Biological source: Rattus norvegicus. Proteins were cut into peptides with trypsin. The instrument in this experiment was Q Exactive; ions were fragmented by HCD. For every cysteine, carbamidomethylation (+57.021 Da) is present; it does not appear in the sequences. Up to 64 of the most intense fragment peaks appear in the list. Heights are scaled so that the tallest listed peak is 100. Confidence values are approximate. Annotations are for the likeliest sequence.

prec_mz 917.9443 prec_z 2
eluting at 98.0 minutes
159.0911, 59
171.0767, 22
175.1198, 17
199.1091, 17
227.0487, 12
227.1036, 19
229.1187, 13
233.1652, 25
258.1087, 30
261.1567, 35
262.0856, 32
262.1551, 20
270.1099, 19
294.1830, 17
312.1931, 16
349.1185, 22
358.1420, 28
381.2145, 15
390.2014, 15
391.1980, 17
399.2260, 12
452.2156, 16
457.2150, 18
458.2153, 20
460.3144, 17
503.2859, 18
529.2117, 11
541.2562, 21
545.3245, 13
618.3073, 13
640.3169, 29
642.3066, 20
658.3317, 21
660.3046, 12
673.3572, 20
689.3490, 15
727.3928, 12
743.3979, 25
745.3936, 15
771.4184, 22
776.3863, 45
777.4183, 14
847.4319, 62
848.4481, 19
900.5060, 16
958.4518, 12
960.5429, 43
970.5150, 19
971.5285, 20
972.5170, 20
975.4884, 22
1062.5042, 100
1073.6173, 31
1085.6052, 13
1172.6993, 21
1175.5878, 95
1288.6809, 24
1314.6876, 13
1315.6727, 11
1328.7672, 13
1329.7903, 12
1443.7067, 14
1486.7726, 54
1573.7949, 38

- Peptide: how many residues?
  A total of 17 residues.

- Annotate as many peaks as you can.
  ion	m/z
y2	261.1567
y3	390.2014
y4	503.2859
y5	618.3073
y6	689.3490
y7	776.3863
y8	847.4319
y9	975.4884
y10	1062.5042
y11	1175.5878
y12	1288.6809
y14	1486.7726
y15	1573.7949
b2	262.0856
b3	349.1185
b6	660.3046
y9-NH3	958.4518
b5-H2O	529.2117
internal PT	199.1091
internal DL	229.1187
internal PTI-H2O	294.1830
internal PTI	312.1931
internal SPTI	399.2260

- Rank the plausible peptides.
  {"TCSPTILSQASADLENK": 0.99}

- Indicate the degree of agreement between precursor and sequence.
  The deviation from the calculated m/z of 917.9462 is -2.1 ppm.

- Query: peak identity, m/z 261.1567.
  Assignment for m/z 261.1567: y2, i.e. the last 2 residues (NK), charge 1+.

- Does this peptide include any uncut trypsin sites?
  No missed cleavages.

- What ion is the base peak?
  You are looking at y10 at m/z 1062.5042, which corresponds to the last 10 residues (SQASADLENK), charge 1+.